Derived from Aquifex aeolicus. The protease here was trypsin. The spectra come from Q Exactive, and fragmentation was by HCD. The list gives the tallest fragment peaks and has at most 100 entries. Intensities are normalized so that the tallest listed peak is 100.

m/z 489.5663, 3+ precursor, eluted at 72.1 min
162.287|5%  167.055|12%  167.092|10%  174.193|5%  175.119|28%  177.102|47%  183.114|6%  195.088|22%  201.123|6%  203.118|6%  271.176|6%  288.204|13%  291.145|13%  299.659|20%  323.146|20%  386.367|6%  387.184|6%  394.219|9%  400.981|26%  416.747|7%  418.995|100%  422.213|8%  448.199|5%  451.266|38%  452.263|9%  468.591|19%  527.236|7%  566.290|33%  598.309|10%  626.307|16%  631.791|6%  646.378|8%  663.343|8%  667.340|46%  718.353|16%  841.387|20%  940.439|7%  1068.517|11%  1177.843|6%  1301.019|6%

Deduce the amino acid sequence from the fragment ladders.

A neutral mass of 1465.677 Da follows from the precursor at m/z 489.5663 with charge 3+.

The y ions, taken from the C-terminus, build up from water plus a proton (19.018):
y1 175.119: +156.101 = R
y2 288.204: +113.085 = L/I
y3 451.266: +163.062 = Y
y4 566.290: +115.024 = D
y5 667.340: +101.050 = T
y? 841.387: +174.047 = a mass that would fit S + S
y? 1068.517: +227.130 = a gap that could be A + R, or L/I + N, or Q + V
Taking the last y ion from MH+ leaves 398.17 = a gap, left open

b-ion ladder, read starting at the N-terminus, from a single proton (1.007):
b? 527.236: +526.229 = a gap, left open
b? 626.307: +99.071 = V

Joining the ladders at b 527.236 and y 1068.517: 128.06 = Q

Together the steps give (398.17 Da)QV(174.047 Da)TDYLR, with each open stretch written as its mass. L stands for leucine or isoleucine, which have the same mass.

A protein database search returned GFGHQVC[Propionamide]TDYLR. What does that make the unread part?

The gap of 398.17 is GFGH, calculated 398.170.
The gap of 174.047 is C[Propionamide], calculated 174.046.
Calculated mass 1465.677 Da; observed 1465.677 Da.

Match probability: 90%
Marked peaks:
GH-CO internal: 167.092
y1: 175.119
a2: 177.102
GH internal: 195.088
y2-NH3: 271.176
y2: 288.204
GHQ internal: 323.146
GHQV internal: 422.213
y3: 451.266
b5: 527.236
y4: 566.290
a6: 598.309
b6: 626.307
y10(2+): 631.791
y5: 667.340
y6: 841.387
y8: 1068.517